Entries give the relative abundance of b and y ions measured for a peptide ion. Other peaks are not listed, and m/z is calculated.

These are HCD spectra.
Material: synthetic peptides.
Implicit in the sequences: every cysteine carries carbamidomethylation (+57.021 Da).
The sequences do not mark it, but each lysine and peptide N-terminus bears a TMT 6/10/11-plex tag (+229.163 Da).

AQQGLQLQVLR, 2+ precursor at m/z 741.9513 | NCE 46
175.1190	78	y1
288.2030	13	y2
301.2073	58	b1
387.2714	8	y3
429.2659	46	b2
515.3300	8	y4
557.3245	34	b3
614.3459	100	b4
628.4141	9	y5
727.4300	55	b5
756.4727	5	y6
855.4886	51	b6
869.5567	3	y7
926.5782	10	y8
968.5726	9	b7
1054.6367	4	y9
1096.6312	3	b8
1182.6953	3	y10

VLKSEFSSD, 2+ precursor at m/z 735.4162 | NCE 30
221.0768	6	y2
308.1089	3	y3
329.2386	52	b1
442.3227	18	b2
443.8099	15	b4 2+
455.1772	3	y4
508.3312	100	b5 2+
581.8654	69	b6 2+
625.3815	70	b7 2+
668.8975	55	b8 2+
671.2519	1	y6
799.5806	4	b3
886.6126	1	b4
1015.6552	3	b5
1028.5098	8	y7
1141.5939	17	y8
1162.7236	1	b6

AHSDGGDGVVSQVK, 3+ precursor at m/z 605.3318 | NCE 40
301.2073	6	b1
320.6662	9	b4 2+
349.1770	8	b5 2+
376.2757	57	y1
377.6877	12	b6 2+
435.2012	32	b7 2+
438.2662	11	b2
463.7119	100	b8 2+
475.3441	40	y2
513.2461	12	b9 2+
525.2983	6	b3
562.7803	3	b10 2+
603.4027	10	y3
640.3252	9	b4
690.4348	35	y4
754.3681	4	b6
789.5032	14	y5
869.3951	6	b7
926.4166	22	b8
1025.4850	9	b9

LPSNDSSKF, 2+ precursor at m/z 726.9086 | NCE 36
343.2543	85	b1
440.3070	3	b2
523.3442	13	y2
527.3391	3	b3
555.7851	6	y8 2+
610.3762	14	y3
641.3820	3	b4
644.3691	7	b8 2+
697.4082	42	y4
756.4089	18	b5
812.4351	8	y5
843.4410	3	b6
926.4781	10	y6
930.4730	3	b7
1013.5101	14	y7
1110.5629	100	y8

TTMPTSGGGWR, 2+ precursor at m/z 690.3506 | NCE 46
175.1190	100	y1
331.2179	48	b1
361.1983	6	y2
432.2656	74	b2
475.2412	8	y4
532.2626	11	y5
563.3060	56	b3
619.2947	12	y6
720.3423	5	y7
761.4065	5	b5
817.3951	20	y8
848.4385	4	b6
905.4600	4	b7
948.4356	7	y9
962.4814	4	b8
1049.4833	6	y10

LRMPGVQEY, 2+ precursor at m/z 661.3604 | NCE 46
182.0812	100	y1
343.2543	49	b1
392.7387	56	b5 2+
442.2729	12	b6 2+
499.3554	63	b2
506.3022	15	b7 2+
630.3959	7	b3
692.3250	15	y6
727.4486	10	b4
784.4701	71	b5
883.5385	29	b6
1011.5971	10	b7

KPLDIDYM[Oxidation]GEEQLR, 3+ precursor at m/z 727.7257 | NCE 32
175.1190	13	y1
288.2030	2	y2
294.2177	22	b1 2+
342.7441	1	b2 2+
399.2861	7	b3 2+
416.2616	8	y3
456.7996	100	b4 2+
513.3416	11	b5 2+
545.3042	9	y4
570.8551	79	b6 2+
587.4281	14	b1
652.3867	18	b7 2+
674.3468	2	y5
725.9044	7	b8 2+
731.3682	19	y6
754.4152	3	b9 2+
797.8745	2	y13 2+
818.9365	7	b10 2+
878.4036	4	y7
883.4578	5	b11 2+
912.5919	5	b4
947.4871	4	b12 2+
1004.0291	2	b13 2+
1025.6759	1	b5
1041.4669	9	y8
1140.7029	3	b6
1156.4939	4	y9
1269.5780	7	y10
1384.6050	1	y11
1594.7417	3	y13

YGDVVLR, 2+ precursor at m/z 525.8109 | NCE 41
175.1190	65	y1
288.2030	6	y2
387.2714	4	y3
393.2336	6	b1
450.2550	5	b2
486.3398	48	y4
565.2819	100	b3
601.3668	2	y5
658.3882	11	y6
664.3503	60	b4
763.4188	28	b5

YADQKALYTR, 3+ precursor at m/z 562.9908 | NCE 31
175.1190	17	y1
554.8375	100	y7 2+
568.3292	17	b6 2+
579.2976	50	b3
624.8713	33	b7 2+
706.4030	17	b8 2+
756.9268	17	b9 2+

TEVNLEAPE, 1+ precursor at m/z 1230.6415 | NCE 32
245.1132	4	y2
316.1503	1	y3
331.2179	4	b1
460.2605	24	b2
559.3289	20	b3
673.3718	47	b4
786.4559	34	b5
915.4985	100	b6
986.5356	63	b7
1083.5884	2	b8